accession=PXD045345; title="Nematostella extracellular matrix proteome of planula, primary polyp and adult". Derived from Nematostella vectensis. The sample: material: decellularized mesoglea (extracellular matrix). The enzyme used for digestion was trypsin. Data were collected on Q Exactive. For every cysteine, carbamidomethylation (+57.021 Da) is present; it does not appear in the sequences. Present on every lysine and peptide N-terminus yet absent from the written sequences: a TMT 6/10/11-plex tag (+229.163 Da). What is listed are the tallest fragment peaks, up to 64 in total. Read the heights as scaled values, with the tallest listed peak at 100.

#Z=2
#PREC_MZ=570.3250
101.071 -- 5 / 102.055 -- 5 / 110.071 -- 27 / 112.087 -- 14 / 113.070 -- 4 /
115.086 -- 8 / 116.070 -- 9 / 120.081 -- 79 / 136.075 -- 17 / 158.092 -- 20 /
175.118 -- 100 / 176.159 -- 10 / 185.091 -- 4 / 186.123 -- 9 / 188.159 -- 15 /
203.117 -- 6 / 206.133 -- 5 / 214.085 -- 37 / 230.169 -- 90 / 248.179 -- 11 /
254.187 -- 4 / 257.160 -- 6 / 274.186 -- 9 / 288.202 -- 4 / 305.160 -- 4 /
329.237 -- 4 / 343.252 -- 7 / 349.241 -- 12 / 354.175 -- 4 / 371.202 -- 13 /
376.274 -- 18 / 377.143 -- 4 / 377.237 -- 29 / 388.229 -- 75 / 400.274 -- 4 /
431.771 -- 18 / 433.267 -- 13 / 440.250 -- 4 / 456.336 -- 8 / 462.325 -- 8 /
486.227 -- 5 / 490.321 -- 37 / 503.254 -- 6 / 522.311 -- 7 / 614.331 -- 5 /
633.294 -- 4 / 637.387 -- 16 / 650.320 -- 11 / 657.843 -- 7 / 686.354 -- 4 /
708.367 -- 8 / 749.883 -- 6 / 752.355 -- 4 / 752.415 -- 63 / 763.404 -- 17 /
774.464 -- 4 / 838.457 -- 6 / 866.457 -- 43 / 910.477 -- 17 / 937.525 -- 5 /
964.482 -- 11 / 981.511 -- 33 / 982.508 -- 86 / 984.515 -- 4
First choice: FIFDNVR
Estimated confidence: confident
PTMs: only the fixed ones | Chemical formula: C51[13C]4H83N12[15N]O13 | Mass error: +1.5 ppm | Matched intensity: 59% | Bond coverage: 6 of 6 | Source protein: Acyl-coenzyme A oxidase (NEMVEDRAFT_v1g86003, A7RLE0) | Residues whose order the peaks leave open: none
Fragment ions: 112.087 = immonium R-NH3, 120.081 = immonium F, 158.092 = y1-NH3, 175.118 = y1, 230.169 = tag ion, 257.160 = y2-NH3, 274.186 = y2, 349.241 = a1, 371.202 = y3-NH3, 377.143 = int(FDN), 377.237 = b1, 388.229 = y3, 462.325 = a2, 486.227 = y4-NH3, 490.321 = b2, 503.254 = y4, 633.294 = y5-NH3, 637.387 = b3, 650.320 = y5, 752.415 = b4, 763.404 = y6, 838.457 = a5, 866.457 = b5